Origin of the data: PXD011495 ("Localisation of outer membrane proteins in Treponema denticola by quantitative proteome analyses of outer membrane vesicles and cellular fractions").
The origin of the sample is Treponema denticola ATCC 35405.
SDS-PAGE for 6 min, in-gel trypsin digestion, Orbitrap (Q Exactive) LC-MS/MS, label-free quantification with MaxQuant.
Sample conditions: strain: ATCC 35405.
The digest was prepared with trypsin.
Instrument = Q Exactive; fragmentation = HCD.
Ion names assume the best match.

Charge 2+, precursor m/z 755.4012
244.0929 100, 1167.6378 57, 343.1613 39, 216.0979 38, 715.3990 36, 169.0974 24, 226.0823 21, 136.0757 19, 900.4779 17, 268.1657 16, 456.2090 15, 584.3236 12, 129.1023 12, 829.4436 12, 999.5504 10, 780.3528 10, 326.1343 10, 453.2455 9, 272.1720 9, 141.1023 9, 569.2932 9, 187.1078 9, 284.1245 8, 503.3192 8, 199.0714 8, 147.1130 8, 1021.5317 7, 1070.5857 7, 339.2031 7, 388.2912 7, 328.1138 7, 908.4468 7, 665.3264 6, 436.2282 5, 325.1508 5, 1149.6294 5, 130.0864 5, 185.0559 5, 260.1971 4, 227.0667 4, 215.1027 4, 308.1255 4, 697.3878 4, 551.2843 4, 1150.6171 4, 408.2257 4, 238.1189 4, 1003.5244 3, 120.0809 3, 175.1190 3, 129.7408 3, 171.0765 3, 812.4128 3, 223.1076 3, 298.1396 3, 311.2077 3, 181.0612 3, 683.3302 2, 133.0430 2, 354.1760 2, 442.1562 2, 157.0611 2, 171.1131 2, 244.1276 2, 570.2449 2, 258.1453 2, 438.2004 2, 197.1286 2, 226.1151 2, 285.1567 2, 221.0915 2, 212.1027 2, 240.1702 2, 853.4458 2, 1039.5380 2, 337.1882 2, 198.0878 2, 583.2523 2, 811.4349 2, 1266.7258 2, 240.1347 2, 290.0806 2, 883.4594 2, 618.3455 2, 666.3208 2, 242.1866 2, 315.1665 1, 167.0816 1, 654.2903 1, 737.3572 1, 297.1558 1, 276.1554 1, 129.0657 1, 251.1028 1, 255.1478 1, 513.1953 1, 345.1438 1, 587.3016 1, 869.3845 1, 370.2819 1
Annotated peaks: 129.1023 [y(1)-H2O], 130.0864 [y(1)-NH3], 141.1023 [internal-PA-CO], 147.1130 [y(1)], 169.0974 [internal-PA], 171.1131 [internal-AV], 197.1286 [internal-VP], 212.1027 [internal-NP], 216.0979 [a(2)], 226.0823 [b(2)-H2O], 227.0667 [b(2)-NH3], 242.1866 [y(2)-H2O], 244.0929 [b(2)], 244.1276 [internal-DK], 260.1971 [y(2)], 268.1657 [internal-VPA], 285.1567 [internal-VAN], 315.1665 [a(3)], 325.1508 [b(3)-H2O], 326.1343 [b(3)-NH3], 328.1138 [internal-PDD], 339.2031 [internal-PAVA], 343.1613 [b(3)], 370.2819 [y(3)-H2O], 388.2912 [y(3)], 442.1562 [internal-NPDD], 453.2455 [internal-PAVAN], 456.2090 [internal-PDDK], 503.3192 [y(4)], 569.2932 [internal-PDDKL], 584.3236 [y(11)++], 618.3455 [y(5)], 697.3878 [y(6)-H2O], 715.3990 [y(6)], 811.4349 [y(7)-H2O], 812.4128 [y(7)-NH3], 829.4436 [y(7)], 883.4594 [y(8)-NH3], 900.4779 [y(8)], 999.5504 [y(9)], 1070.5857 [y(10)], 1149.6294 [y(11)-H2O], 1150.6171 [y(11)-NH3], 1167.6378 [y(11)]
Candidate: NEVPAVANPDDKLK (almost certain)
Modifications: none
Calculated monoisotopic mass: 1508.7835 Da
Share of listed intensity explained: 74%
Bond coverage: 12 of 13
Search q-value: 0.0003
Protein: Protein RecA (recA, P62221)
Protein positions: 6-19
Order not shown by the fragments: N1-E2